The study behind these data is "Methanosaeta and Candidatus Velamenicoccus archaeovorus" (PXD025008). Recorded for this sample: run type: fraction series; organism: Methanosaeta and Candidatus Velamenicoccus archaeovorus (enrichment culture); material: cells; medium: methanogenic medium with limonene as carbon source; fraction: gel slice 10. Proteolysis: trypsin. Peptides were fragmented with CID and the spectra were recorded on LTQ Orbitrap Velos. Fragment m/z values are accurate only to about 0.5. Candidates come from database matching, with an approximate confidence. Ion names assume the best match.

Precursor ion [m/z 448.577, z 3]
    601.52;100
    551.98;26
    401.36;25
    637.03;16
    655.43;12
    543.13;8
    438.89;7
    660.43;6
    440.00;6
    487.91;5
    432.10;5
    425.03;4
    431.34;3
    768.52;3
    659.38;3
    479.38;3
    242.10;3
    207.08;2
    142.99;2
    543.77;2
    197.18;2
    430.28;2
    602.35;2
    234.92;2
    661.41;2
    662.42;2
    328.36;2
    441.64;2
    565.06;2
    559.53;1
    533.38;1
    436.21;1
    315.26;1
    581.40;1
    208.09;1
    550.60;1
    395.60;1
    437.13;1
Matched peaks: y8++ = 487.91, y9++ = 551.98, y10++ = 601.52, y10+++ = 401.36, y11++ = 637.03, y11+++ = 425.03, b2 = 142.99, b3 = 242.10, y9-H2O++ or y9-NH3++ = 543.13
Suggested sequence: AAVQQALEEKEK
Match confidence: almost certain, 99%
Elemental formula: C57H98N16O21 | Calculated mass: 1342.7092 Da | Matched intensity: 70% | Bonds covered: 4 of 11 | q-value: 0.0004 | Residues the ladder does not order: Q5-K12